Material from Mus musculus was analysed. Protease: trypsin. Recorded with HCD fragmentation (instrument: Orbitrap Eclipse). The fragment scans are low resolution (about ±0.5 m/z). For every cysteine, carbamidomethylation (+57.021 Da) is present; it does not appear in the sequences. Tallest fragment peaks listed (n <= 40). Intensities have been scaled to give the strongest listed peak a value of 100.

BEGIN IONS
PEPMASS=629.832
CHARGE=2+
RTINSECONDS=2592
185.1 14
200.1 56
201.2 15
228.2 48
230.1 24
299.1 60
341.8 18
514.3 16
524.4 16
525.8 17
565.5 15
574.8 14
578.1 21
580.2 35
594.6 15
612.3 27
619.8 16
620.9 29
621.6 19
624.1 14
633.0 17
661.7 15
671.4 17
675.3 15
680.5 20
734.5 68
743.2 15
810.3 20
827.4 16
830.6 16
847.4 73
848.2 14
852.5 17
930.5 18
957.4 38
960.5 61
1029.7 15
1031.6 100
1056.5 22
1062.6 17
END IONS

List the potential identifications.
NLALLCQNQGK - very strong, 99%

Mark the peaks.
200.1 → a2
228.2 → b2
299.1 → b3
620.9 → prec-H2O(2+)
734.5 → y6
847.4 → y7
848.2 → y7 M+1
960.5 → y8
1031.6 → y9

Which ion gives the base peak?
The peak at m/z 1031.6 comes from y9, that is, the last 9 residues (ALLCQNQGK), charge 1+.

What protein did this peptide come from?
Kinesin light chain 1 (Klc1, O88447), residues 342 to 352 (other genes whose proteins hold it: 3).